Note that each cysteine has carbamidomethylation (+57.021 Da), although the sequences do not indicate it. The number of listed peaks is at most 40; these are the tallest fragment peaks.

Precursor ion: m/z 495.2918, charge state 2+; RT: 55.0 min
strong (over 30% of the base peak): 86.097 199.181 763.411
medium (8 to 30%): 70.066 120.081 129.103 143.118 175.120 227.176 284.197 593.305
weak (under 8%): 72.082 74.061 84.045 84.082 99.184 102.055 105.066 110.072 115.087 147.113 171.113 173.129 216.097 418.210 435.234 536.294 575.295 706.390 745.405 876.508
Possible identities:
1. LLGIGTPYR 99%
Chemical formula: C46H76N12O12; Calculated monoisotopic mass: 988.5706 Da; Precursor mass error: -1.5 ppm; Cleavages seen: 5 of 8; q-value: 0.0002; Measured neutral mass: 988.569 Da; Residues whose order the peaks leave open: G5-T6, P7-Y8
Fragment annotation: 175.120 -> y1, 435.234 -> y3, 593.305 -> y5, 706.390 -> y6, 763.411 -> y7, 227.176 -> b2, 284.197 -> b3, 418.210 -> y3-NH3, 575.295 -> y5-H2O, 745.405 -> y7-H2O, 199.181 -> a2, 143.118 -> int. LG-CO, 171.113 -> int. LG, 70.066 -> imm. P, 74.061 -> imm. T, 86.097 -> imm. L/I

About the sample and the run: The sample derives from Microbacterium sp. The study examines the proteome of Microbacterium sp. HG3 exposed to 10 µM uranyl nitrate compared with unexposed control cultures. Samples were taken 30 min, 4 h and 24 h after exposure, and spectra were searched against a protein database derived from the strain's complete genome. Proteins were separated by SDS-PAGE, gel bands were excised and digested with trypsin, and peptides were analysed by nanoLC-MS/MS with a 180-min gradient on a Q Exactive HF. Recorded for this sample: strain: HG3. The peptides come from proteins digested with trypsin. The data come from Q Exactive HF.